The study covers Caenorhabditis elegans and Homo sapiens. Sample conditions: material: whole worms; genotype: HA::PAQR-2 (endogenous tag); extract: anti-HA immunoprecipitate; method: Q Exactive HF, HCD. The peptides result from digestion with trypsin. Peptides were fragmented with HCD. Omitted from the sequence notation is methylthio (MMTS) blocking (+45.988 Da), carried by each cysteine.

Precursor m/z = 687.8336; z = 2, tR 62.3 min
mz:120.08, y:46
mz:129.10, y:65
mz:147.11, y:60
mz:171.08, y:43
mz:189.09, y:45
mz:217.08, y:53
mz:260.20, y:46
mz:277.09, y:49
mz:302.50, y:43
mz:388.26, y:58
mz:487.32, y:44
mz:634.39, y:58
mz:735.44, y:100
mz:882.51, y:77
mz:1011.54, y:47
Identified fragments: 147.11 [y1 +K]; 260.20 [y2 +L]; 388.26 [y3 +Q]; 487.32 [y4 +V]; 634.39 [y5 +F]; 735.44 [y6 +T]; 882.51 [y7 +F]; 1011.54 [y8 +E]; 217.08 [b2 +TD]; 129.10 [y1-H2O]; 189.09 [a2]; 277.09 [internal M[+15.9949]E]; 120.08 [F immonium]
Peptide matches:
1) TDM[+15.9949]EFTFVQLK	secure
PTMs: oxidation on M3 | Chemical formula: C62H95N13O20S | Theoretical neutral mass: 1373.6537 Da | Mass error: -0.8 ppm | Matched intensity: 90% | Bonds covered: 9 of 10 | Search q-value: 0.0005 | Protein: Keratin, type II cytoskeletal 80 (KRT80, Q6KB66) | Protein positions: 179-189 | Observed mass: 1373.653 Da